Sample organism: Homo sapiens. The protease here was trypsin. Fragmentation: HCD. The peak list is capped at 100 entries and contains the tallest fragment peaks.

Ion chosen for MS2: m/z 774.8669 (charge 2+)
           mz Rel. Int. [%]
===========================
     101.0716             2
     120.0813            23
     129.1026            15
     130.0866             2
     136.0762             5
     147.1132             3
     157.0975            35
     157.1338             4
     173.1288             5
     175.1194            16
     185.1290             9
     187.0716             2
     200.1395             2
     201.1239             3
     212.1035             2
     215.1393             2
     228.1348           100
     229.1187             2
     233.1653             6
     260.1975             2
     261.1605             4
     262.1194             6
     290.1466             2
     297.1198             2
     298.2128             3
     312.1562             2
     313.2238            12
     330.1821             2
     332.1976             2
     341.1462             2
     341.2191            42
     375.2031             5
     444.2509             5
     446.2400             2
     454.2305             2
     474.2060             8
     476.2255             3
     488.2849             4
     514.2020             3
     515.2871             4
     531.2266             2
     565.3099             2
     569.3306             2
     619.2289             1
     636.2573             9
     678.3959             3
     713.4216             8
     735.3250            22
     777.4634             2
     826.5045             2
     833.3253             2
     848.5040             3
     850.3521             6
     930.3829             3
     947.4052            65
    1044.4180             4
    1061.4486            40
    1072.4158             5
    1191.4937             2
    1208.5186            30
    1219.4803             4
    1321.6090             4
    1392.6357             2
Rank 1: [+43.0058]-LALFNPDVC[+57.0215]WDR
How sure: 0.99
Modified residues: carbamylation on the N-terminus and carbamidomethylation on C9; Elemental formula: C69H101N19O20S; Monoisotopic mass: 1547.7191 Da; Matched intensity: 87%; Taxon: Homo sapiens
Peak annotations:
b2: 228.1348
y7: 947.4052
b3: 341.2191
y8: 1061.4486
b1: 157.0975
y9: 1208.5186
imm F: 120.0813
y5: 735.3250
y1: 175.1194
a1: 129.1026
a3: 313.2238
internal AL: 185.1290
y4: 636.2573
y7^2: 474.2060
y6: 850.3521
internal FN: 262.1194
internal LF-CO: 233.1653
internal LFN: 375.2031
internal AL-CO: 157.1338
internal LF: 261.1605
b4: 488.2849
y8-NH3: 1044.4180
y10: 1321.6090
y3: 476.2255
y7-NH3: 930.3829
y11: 1392.6357
y2: 290.1466
internal ALFN: 446.2400
y9-NH3: 1191.4937
internal ALF: 332.1976
y8^2: 531.2266
a2: 200.1395
internal NP: 212.1035
y6-NH3: 833.3253
internal PDV: 312.1562
y4-NH3: 619.2289